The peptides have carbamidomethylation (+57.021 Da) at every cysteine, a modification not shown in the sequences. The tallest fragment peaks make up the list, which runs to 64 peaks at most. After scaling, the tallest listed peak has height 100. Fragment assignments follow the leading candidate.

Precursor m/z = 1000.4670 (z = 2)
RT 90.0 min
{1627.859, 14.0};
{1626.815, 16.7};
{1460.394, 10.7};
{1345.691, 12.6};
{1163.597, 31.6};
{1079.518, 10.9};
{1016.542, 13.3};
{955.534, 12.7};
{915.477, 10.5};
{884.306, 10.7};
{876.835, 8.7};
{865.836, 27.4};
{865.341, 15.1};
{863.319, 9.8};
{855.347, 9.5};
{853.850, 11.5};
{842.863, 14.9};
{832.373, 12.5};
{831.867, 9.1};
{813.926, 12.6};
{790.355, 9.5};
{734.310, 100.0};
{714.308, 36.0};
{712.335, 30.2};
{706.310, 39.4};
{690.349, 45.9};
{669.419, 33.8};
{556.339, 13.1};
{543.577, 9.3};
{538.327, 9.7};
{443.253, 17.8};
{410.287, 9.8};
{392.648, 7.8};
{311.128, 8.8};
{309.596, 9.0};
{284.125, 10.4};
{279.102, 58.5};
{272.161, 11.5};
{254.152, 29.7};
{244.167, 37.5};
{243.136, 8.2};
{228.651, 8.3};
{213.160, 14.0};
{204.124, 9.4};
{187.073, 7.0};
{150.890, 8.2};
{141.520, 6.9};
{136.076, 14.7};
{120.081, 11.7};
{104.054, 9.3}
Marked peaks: 279.102 [y2]; 213.160 [b2]; 443.253 [b4]; 556.339 [b5]; 669.419 [b6]; 915.477 [b8]; 1016.542 [b9]; 538.327 [b5-H2O]; 104.054 [immonium M]; 136.076 [immonium Y]
Peptide candidates:
- VIETLLMDTPSSYEAAME, 0.90
PTMs: none | Chemical formula: C86H138N18O32S2 | Error: +1.4 ppm | Intensity explained: 22% | Bond coverage: 7 of 17

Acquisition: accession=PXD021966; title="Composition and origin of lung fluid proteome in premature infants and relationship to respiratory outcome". Species sampled: Homo sapiens. Sample details: material: tracheal aspirate; clinical group: intubated premature infant with lung injury. Proteolysis was carried out with trypsin. The instrument was Q Exactive, and the fragmentation method was HCD.